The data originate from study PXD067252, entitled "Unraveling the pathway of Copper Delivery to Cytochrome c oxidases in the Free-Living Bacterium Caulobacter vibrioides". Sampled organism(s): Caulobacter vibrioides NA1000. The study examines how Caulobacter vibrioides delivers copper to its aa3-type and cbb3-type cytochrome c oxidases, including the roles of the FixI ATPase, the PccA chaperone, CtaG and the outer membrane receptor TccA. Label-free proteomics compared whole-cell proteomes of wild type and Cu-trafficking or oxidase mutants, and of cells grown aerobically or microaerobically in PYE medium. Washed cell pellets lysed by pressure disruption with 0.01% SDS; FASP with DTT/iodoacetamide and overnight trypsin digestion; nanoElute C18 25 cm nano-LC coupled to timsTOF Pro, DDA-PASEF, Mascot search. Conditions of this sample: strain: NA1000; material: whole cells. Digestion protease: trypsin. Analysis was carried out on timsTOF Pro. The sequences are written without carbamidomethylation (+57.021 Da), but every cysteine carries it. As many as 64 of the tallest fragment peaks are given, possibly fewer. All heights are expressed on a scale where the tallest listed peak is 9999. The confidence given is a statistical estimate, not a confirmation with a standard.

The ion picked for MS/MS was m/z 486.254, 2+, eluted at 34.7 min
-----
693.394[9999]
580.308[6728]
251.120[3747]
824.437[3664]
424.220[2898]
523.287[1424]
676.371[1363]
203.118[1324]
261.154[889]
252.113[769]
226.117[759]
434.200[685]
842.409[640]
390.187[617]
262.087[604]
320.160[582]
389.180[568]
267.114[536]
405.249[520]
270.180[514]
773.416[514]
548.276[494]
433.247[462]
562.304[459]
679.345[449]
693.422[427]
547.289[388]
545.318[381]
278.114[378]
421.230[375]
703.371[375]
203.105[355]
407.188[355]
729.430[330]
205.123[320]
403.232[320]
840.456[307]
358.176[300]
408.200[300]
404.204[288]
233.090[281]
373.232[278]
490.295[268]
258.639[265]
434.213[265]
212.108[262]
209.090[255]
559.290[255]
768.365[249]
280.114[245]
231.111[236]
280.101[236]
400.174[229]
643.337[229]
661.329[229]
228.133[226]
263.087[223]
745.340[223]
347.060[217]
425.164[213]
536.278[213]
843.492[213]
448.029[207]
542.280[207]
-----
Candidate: FMLGVYNK (confidence 0.99)
Theoretical neutral mass: 970.4946 Da | Matched intensity: 64% | Cleavages seen: 6 of 7 | Taxon: Caulobacter vibrioides | Residues the ladder does not order: N7-K8
Peaks accounted for:
y2	261.15
y3	424.22
y4	523.29
y5	580.31
y6	693.39
y7	824.44
y3-17	407.19
y6-17	676.37
y7-17^2+	404.20
a2	251.12
internal LGV	270.18
internal YN	278.11
internal GVY	320.16
internal LGVY	433.25